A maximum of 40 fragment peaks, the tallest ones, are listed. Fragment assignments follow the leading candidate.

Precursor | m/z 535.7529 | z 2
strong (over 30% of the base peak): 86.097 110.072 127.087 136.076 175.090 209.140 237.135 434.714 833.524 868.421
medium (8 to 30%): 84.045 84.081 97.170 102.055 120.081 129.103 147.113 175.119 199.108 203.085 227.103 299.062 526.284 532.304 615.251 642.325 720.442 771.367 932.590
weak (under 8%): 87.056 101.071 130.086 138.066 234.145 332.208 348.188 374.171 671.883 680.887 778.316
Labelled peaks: 147.11 y1; 234.15 y2; 348.19 y3; 642.33 y5; 771.37 y6; 868.42 y7; 434.71 y7(2+); 203.09 b2; 129.10 y1-H2O; 130.09 y1-NH3; 175.09 a2; 374.17 internal PEF; 84.05 E-H2O immonium; 84.08 K-NH3 immonium; 87.06 N immonium; 102.06 E immonium; 120.08 F immonium
Likeliest peptide: AMPEFFNSK (0.99)
Modifications: none; Bond coverage: 6 of 8; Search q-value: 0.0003; Taxon: Drosophila melanogaster; Precursor neutral mass: 1069.491 Da

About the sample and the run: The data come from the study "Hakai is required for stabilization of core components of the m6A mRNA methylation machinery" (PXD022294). Species sampled: Drosophila melanogaster. Recorded for this sample: strain: S2R+; material: cells; genotype: control knockdown (lacZ dsRNA). Proteins were digested with trypsin. Spectra from Q Exactive Plus, fragmentation method HCD.